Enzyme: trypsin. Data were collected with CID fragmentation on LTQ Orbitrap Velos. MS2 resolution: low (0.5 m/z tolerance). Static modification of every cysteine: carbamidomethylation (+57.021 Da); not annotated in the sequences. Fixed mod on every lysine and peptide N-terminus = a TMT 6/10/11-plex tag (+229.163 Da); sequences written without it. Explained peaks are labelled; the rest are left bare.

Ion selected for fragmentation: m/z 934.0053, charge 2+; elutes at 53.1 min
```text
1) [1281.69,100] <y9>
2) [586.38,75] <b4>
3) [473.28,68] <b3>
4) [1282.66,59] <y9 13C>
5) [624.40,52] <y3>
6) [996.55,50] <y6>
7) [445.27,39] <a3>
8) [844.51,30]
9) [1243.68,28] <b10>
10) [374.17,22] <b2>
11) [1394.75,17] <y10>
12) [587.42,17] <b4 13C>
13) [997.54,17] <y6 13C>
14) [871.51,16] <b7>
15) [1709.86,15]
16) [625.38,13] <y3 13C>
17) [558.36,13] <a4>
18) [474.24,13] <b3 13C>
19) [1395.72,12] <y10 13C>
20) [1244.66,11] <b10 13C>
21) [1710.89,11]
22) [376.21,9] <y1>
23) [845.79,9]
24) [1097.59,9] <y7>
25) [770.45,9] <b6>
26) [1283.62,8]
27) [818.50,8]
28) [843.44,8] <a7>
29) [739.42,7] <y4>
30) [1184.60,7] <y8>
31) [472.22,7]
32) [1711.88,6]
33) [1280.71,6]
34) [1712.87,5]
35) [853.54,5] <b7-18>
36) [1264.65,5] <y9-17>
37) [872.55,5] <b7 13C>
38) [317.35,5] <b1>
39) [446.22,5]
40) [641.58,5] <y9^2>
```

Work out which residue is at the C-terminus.
Lysine [K].

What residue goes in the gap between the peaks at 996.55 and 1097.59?
The peaks are 101.04 apart, matching threonine (T) with residue mass 101.05.

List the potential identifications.
SGVLPSTPCDFTK
Chance of being right: 0.99
Runners-up: none in contention

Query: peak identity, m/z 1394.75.
The peak at m/z 1394.75 is y10: the last 10 residues (LPSTPCDFTK), charge 1+.